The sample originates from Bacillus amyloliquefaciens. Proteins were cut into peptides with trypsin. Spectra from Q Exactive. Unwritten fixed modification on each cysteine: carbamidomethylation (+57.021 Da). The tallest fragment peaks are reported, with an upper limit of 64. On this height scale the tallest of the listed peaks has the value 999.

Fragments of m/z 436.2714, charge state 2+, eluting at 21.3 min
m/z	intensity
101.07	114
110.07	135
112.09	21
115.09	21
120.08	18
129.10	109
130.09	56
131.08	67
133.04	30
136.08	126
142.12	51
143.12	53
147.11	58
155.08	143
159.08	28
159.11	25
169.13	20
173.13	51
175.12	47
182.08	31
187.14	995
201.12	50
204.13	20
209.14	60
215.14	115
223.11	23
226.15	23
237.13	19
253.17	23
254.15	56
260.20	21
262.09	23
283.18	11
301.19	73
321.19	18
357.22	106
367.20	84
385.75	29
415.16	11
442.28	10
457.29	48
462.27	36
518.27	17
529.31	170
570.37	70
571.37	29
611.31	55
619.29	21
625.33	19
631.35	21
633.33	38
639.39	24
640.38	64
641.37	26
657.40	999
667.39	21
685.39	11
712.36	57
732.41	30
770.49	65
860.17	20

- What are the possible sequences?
  TLSIRPGK
ID confidence: firm

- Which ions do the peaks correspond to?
  112.09 immonium R-NH3 | 129.10 y1-H2O | 130.09 y1-NH3 | 147.11 y1 | 155.08 internal PG | 173.13 internal LS-CO | 187.14 a2 | 201.12 internal LS | 204.13 y2 | 215.14 b2 | 283.18 y3-H2O | 301.19 y3 | 357.22 internal SIR | 385.75 y7²⁺ | 457.29 y4 | 570.37 y5 | 639.39 y6-H2O | 640.38 y6-NH3 | 657.40 y6 | 770.49 y7

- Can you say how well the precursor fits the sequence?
  The m/z calculates to 436.2716, so the error is -0.5 ppm.

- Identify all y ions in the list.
  y1, y2, y3, y4, y5, y6 and y7.